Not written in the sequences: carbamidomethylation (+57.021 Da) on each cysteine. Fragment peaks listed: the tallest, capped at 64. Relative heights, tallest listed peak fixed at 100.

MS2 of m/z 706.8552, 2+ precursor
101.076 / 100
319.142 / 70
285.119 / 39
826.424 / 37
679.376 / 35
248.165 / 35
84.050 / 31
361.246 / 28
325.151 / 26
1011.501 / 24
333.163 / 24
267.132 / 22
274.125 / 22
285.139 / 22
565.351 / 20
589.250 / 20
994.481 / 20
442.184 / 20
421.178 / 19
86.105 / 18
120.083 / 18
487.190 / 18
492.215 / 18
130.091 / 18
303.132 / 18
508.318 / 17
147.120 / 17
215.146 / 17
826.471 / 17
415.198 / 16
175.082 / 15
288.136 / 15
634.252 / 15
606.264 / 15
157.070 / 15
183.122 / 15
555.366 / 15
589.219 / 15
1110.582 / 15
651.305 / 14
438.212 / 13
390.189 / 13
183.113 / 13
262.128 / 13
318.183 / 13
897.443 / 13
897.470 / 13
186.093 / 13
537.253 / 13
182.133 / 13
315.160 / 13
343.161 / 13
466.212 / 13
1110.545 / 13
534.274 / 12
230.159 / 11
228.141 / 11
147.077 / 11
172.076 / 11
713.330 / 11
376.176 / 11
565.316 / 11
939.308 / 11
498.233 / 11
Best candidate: SSQVNAFNGFITK
P(correct): 0.99
Monoisotopic mass: 1411.7096 Da
Error: -9.7 ppm
Termini: one end was not made by the enzyme
Fragment ions:
248.165: y2
361.246: y3
508.318: y4
565.351: y5
679.376: y6
826.424: y7
897.470: y8
1011.501: y9
1110.582: y10
303.132: b3
130.091: y1-NH3
230.159: y2-H2O
994.481: y9-NH3
285.119: b3-H2O
498.233: b5-H2O
147.077: a2
318.183: internal GFI
319.142: internal FNG
466.212: internal FNGF
120.083: imm. F

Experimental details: Sample conditions: organism: Helicobacter pylori. The protease here was trypsin.